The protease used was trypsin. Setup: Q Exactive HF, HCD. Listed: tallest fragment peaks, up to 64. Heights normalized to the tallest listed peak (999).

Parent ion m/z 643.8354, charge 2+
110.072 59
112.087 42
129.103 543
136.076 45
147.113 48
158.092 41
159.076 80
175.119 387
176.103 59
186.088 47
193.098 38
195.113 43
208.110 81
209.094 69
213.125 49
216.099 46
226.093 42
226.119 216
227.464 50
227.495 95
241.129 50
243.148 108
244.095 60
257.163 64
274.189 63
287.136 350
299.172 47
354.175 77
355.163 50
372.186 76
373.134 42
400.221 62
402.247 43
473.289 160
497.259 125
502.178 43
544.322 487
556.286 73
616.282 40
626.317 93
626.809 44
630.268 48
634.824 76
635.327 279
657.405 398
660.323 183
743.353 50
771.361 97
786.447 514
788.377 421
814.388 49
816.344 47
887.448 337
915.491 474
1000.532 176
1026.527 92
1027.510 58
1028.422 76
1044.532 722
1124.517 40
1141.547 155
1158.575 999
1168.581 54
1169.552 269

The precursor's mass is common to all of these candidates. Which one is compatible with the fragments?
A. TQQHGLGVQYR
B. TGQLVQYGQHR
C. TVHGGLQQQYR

TGQLVQYGQHR (B).

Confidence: secure
Fragment ions: 788.377 is y6; 175.119 is y1; 287.136 is b3; 887.448 is y7; 635.327 is p-NH3²⁺; 660.323 is y5; 1000.532 is y8; 497.259 is y4; 771.361 is y6-NH3; 159.076 is b2; 634.824 is p-H2O²⁺; 556.286 is y9-NH3²⁺; 400.221 is b4; 110.072 is immonium H; 1168.581 is y10-NH3; 299.172 is internal GQL; 136.076 is immonium Y; 112.087 is immonium R-NH3; 158.092 is y1-NH3